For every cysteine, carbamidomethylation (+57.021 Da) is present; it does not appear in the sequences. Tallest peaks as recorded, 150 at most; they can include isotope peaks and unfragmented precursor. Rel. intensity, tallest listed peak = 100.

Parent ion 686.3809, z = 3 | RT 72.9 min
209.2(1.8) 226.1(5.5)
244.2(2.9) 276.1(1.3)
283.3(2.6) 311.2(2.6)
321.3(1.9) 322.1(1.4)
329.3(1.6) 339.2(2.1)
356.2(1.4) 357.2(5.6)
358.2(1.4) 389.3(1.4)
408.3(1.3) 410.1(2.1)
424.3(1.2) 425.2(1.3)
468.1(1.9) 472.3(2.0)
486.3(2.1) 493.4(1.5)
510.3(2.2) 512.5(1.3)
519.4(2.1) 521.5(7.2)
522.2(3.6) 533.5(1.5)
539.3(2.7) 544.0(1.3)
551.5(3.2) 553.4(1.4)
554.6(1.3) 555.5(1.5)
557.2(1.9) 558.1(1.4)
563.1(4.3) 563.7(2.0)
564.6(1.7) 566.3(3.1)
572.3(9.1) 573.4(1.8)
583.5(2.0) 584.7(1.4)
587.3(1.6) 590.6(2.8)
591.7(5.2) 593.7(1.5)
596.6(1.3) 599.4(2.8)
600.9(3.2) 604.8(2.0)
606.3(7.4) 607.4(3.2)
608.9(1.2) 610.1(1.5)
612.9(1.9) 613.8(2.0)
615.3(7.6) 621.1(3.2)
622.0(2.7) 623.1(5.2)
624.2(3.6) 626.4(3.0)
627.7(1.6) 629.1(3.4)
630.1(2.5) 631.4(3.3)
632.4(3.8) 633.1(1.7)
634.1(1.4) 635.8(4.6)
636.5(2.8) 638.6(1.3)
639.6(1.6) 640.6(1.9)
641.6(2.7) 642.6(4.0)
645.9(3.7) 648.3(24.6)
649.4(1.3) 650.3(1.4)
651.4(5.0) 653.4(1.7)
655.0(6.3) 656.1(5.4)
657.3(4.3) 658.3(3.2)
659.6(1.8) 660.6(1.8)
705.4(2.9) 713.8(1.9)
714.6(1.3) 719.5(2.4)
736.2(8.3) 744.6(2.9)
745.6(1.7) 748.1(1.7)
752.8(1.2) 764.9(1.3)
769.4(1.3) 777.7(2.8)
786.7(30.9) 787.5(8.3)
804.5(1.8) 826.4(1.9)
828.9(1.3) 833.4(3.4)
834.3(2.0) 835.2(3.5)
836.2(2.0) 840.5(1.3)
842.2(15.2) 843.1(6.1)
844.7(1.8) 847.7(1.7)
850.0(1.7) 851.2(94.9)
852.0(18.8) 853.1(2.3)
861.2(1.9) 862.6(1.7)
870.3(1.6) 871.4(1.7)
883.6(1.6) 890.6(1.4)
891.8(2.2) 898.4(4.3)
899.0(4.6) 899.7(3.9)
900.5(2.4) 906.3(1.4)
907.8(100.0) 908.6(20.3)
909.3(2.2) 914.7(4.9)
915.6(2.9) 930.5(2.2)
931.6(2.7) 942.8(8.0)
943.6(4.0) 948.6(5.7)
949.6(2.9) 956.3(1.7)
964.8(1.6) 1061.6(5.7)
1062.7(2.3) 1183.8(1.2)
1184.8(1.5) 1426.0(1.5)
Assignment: DKIETTVRAEGLINQLEK (firm)
Formula: C88H153N25O31
Error: +2.2 ppm
Matched intensity: 45%
Cleavages seen: 8 of 17
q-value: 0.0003
Protein: Chaperone protein DnaK (dnaK, Q49539)
Residues: 503-520
Residues whose order the peaks leave open: D1-K2, T6-E10, N14-Q15, L16-K18
Assigned peaks: {"244.2": "b2", "357.2": "b3", "358.2": "b3 iso1", "486.3": "b4", "572.3": "b10²⁺", "600.9": "b11²⁺", "631.4": "y5", "648.3": "y17³⁺ or b12-H2O²⁺", "736.2": "y13²⁺", "786.7": "y14²⁺", "835.2": "b15²⁺", "842.2": "y15-H2O²⁺", "851.2": "y15²⁺", "907.8": "y16²⁺", "914.7": "y8", "915.6": "y8 iso1"}

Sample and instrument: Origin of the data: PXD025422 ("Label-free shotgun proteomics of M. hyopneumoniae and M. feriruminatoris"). Species in the dataset: Mesomycoplasma hyopneumoniae 232 and Mycoplasma feriruminatoris. The enzyme used for digestion was trypsin. The mass spectrometer used was LTQ Orbitrap Velos, with CID as the fragmentation method. Fragment tolerance: 0.5 m/z.